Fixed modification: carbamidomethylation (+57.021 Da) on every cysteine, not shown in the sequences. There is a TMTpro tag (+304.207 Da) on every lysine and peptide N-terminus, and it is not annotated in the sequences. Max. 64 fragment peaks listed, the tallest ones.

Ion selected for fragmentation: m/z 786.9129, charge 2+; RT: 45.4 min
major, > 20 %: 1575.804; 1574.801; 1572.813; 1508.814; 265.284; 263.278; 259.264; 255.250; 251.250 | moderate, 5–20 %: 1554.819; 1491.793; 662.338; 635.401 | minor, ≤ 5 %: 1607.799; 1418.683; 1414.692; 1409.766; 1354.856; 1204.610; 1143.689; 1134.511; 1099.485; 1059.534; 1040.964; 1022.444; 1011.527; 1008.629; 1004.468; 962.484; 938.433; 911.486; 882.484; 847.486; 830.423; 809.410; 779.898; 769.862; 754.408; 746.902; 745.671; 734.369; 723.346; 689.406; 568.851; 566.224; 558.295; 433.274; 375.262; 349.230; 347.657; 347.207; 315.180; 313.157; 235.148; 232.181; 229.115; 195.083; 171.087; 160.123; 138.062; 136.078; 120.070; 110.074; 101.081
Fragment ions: 1572.813 -> precursor; 662.338 -> b3; 635.401 -> y3; 938.433 -> b5; 433.274 -> b1; 911.486 -> y5; 847.486 -> y5-CH4SO
Best match: QNDM[Oxidation]EPSK (confidence 0.90)
Chemical formula: C53[13C]14H111N13[15N]4O23S; Theoretical neutral mass: 1571.8111 Da; Share of listed intensity explained: 17%; Cleavages seen: 3 of 7; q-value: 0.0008

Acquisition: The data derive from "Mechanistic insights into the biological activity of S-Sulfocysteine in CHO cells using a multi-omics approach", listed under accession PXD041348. The biological material was derived from Cricetulus griseus. Sample conditions: run type: fraction series; strain: CHO-K1 GS; material: cells; extract: tryptic peptides, high pH reversed-phase fraction; fraction: fraction 1. Proteins were digested with trypsin. Instrument of acquisition: timsTOF Pro.